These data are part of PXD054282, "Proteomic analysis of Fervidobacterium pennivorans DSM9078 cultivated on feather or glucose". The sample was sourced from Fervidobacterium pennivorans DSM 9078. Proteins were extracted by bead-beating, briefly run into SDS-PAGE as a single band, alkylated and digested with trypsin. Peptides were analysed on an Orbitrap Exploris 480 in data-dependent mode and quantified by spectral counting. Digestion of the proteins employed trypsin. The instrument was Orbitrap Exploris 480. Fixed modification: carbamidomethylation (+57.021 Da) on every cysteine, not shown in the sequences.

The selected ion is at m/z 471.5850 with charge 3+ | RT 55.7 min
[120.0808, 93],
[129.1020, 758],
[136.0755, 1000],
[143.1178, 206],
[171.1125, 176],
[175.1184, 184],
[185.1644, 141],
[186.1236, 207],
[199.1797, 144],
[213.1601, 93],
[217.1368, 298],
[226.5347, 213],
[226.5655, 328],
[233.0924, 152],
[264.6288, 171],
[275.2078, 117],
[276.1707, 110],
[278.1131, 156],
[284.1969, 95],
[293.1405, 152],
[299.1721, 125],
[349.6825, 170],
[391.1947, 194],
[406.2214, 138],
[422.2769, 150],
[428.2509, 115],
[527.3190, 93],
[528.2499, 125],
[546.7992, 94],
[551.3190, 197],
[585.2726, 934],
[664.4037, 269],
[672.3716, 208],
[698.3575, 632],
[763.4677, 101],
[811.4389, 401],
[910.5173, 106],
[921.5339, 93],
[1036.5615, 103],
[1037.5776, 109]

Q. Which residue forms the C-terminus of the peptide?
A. Lysine, i.e. K.

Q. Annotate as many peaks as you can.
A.
- y2, 275.2078
- y3, 422.2769
- y4, 551.3190
- y5, 664.4037
- y6, 763.4677
- y8, 921.5339
- y9, 1036.5615
- b2, 278.1131
- y1-H2O, 129.1020
- internal AVL, 284.1969
- imm(F), 120.0808
- imm(Y), 136.0755

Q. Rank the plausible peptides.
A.
  YNVDSAVLEFKK [high]

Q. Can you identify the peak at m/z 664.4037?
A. m/z 664.4037: y5, the last 5 residues (LEFKK), charge 1+.

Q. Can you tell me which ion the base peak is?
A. The m/z 136.0755 peak is imm(Y), meaning the immonium ion of tyrosine.